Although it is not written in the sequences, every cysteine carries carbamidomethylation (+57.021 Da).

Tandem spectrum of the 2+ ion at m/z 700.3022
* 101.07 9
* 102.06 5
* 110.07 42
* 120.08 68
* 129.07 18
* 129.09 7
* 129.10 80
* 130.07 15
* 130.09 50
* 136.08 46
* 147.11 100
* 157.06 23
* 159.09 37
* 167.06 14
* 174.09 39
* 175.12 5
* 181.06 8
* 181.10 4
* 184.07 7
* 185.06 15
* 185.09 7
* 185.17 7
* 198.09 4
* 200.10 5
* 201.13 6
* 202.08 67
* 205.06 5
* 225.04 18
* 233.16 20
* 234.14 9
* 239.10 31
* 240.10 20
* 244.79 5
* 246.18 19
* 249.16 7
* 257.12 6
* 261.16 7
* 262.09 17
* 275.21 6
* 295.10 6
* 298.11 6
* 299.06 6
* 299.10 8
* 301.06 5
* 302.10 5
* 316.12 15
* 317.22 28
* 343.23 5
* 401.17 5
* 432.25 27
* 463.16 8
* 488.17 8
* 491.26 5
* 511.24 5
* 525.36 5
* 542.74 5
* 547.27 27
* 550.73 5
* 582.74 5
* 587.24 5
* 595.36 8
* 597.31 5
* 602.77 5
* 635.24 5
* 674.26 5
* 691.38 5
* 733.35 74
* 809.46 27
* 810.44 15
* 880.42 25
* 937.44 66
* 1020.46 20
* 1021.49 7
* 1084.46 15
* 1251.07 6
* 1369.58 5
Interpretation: NSNM[+15.9949]GFWDDAVK - 99%
Mods: oxidation on M4
Molecular formula: C60H86N16O21S
Theoretical neutral mass: 1398.5874 Da
Cleavages seen: 10 of 11
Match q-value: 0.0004
Organism: Homo sapiens
Order taken from the database: N1-S2
Ion assignments:
  120.08 immonium F
  129.10 y1-18
  130.09 y1-17
  147.11 y1
  159.09 immonium W
  174.09 a2
  184.07 b2-18
  185.06 b2-17
  202.08 b2
  205.06 internal-M[+15.9949]G
  246.18 y2
  262.09 internal-NM[+15.9949]
  298.11 b3-18
  299.10 b3-17
  302.10 internal-DDA
  316.12 b3
  317.22 y3
  401.17 internal-DDAV
  432.25 y4
  463.16 b4
  488.17 internal-WDDA
  542.74 y9^2+
  547.27 y5
  733.35 y6
  880.42 y7
  937.44 y8

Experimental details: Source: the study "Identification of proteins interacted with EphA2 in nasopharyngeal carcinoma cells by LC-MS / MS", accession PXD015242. The biological source of the sample is Homo sapiens. Conditions of this sample: strain: 5-8F nasopharyngeal carcinoma cell line; material: cell lysate; health: nasopharyngeal carcinoma; extract: anti-EphA2 co-immunoprecipitate, SDS-PAGE in-gel tryptic digest. Protein digestion was performed with trypsin. Note that the data were acquired on Q Exactive with HCD fragmentation.